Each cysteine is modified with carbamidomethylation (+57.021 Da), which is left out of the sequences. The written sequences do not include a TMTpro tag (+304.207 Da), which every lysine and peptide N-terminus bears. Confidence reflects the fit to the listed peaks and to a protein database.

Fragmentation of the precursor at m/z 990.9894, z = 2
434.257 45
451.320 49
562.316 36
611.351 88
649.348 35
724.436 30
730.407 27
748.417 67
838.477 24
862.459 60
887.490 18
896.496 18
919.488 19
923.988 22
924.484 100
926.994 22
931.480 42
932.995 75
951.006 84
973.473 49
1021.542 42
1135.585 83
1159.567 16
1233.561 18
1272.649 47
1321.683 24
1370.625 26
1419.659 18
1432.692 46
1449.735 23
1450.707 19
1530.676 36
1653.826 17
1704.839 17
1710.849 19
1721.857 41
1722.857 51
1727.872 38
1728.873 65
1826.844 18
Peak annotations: 451.320 = y1; 611.351 = y2; 724.436 = y3; 838.477 = y4; 1233.561 = y7; 1419.659 = y9; 434.257 = b1; 562.316 = b2; 649.348 = b3; 748.417 = b4; 862.459 = b5; 1370.625 = b9; 1021.542 = y6-H3PO4; 1135.585 = y7-H3PO4; 1321.683 = y9-H3PO4; 1449.735 = y10-H3PO4; 730.407 = b4-H2O; 931.480 = b6-H3PO4; 1159.567 = b8-H3PO4; 1272.649 = b9-H3PO4; 1432.692 = b10-H3PO4
Proposed sequence: EQSVNS(ph)NNICK, near certain
Modifications: phosphorylation on S6
Formula: C66[13C]14H136N19[15N]4O30PS
Calculated monoisotopic mass: 1979.9633 Da
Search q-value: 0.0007
Organism: Plasmodium falciparum
Stretches of unproven order: S6-N7

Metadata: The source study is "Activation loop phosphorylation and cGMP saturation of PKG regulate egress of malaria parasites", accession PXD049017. Sample: Plasmodium falciparum 3D7. The sample: strain: 3D7; material: schizonts; treatment: compound 2 for 2 h then washout for 15 min; extract: phosphopeptides (SMOAC TiO2 and Fe-NTA), high pH reversed-phase fraction; tmt mix: PKG-GFP control, pkg T695A and pkg T695E lines (rapamycin treated), 3 biological x 2 technical replicates; fraction: 4. Digestion enzyme: trypsin. How were the spectra acquired? On Orbitrap Eclipse, using CID.